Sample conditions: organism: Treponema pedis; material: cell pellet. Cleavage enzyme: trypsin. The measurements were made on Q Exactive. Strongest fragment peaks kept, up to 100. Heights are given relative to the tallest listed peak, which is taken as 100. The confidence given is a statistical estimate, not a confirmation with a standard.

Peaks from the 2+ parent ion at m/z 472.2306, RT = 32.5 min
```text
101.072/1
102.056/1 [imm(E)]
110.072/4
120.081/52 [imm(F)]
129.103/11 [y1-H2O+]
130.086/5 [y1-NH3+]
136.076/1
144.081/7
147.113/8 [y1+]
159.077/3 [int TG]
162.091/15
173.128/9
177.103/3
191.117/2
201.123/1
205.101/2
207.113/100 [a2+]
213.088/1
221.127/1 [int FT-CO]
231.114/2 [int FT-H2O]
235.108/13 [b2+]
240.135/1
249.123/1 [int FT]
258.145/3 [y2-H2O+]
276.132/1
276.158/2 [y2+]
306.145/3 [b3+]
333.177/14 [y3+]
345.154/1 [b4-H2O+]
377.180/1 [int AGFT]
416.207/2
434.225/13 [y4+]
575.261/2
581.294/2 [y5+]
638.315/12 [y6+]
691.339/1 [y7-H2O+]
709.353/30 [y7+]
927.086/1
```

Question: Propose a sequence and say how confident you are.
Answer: SFAGFTGEK
Confidence: high, 99%

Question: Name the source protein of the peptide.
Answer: Glutathione peroxidase (TPE_0857, S5ZYX8, Treponema pedis), residues 114 to 122.